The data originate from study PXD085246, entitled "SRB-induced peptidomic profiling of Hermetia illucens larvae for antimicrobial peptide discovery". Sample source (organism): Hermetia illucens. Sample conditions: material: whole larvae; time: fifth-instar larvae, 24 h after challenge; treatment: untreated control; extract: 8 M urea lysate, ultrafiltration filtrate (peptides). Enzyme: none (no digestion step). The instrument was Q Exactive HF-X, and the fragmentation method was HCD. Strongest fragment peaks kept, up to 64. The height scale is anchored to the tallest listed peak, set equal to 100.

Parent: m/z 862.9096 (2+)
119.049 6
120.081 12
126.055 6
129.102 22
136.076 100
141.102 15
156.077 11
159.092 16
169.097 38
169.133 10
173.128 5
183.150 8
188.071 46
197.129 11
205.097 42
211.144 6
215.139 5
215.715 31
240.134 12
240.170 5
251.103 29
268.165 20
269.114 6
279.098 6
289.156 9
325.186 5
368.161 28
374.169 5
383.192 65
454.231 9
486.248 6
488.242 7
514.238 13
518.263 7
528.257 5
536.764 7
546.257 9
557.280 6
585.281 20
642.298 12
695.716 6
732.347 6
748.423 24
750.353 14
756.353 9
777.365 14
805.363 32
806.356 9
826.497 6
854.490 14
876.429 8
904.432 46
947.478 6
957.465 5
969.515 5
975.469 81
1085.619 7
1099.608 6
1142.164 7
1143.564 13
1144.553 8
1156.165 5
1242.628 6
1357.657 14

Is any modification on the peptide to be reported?
No reportable modification.

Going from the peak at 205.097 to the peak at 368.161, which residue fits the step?
The observed gap, 163.064, agrees with the residue mass of tyrosine (Y), 163.063.

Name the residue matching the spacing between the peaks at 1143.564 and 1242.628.
A residue mass of 99.068, that of valine (V), matches the observed gap of 99.064.

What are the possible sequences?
{"ATGFHAGYVAPAVDYW": "near certain"}

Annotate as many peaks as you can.
136.076 imm. Y; 975.469 b10; 383.192 int PAVD; 904.432 b9; 205.097 y1; 169.097 int AP; 805.363 b8; 251.103 int DY-CO; 368.161 y2; 268.165 int VAP; 585.281 b6; 159.092 imm. W; 141.102 int AP-CO; 750.353 y6; 777.365 a8; 1357.657 b14; 1143.564 b12; 514.238 b5; 120.081 imm. F; 642.298 b7; 240.134 int APA; 546.257 int PAVDY; 488.242 b10++; 536.764 b11++; 557.280 a6; 947.478 a10; 1242.628 b13; 279.098 int DY; 486.248 a5; 957.465 b10-H2O

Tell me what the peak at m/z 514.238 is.
m/z 514.238 is labelled b5, which refers to the first 5 residues (ATGFH), charge 1+.